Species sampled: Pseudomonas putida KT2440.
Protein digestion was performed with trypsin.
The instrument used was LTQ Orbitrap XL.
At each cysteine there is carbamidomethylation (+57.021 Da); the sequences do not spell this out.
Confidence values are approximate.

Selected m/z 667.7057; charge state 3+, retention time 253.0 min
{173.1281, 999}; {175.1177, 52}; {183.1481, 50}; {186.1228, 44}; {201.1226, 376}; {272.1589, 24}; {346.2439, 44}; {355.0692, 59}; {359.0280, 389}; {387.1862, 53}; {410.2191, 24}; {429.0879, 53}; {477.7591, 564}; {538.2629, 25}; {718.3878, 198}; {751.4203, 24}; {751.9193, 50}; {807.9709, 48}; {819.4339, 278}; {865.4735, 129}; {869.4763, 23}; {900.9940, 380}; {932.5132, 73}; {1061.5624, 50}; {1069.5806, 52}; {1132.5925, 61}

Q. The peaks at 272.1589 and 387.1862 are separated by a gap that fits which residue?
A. For a gap of 115.0273, the match is aspartate (D), with residue mass 115.0269.

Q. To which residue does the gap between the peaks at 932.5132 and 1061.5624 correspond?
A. Observed difference: 129.0492. Matching residue: glutamate (E). Residue mass: 129.0426.

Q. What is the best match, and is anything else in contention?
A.
1. SLADIGKALAELTGWEAKK: very high, 99%

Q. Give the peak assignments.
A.
173.1281,a(2)
186.1228,GK internal
201.1226,b(2)
272.1589,b(3)
346.2439,y(3)
387.1862,b(4)
410.2191,y(7)++
718.3878,y(6)
751.4203,y(14)++
807.9709,y(15)++
819.4339,y(7)
865.4735,y(16)++
900.9940,y(17)++
932.5132,y(8)
1061.5624,y(9)
1069.5806,b(11)
1132.5925,y(10)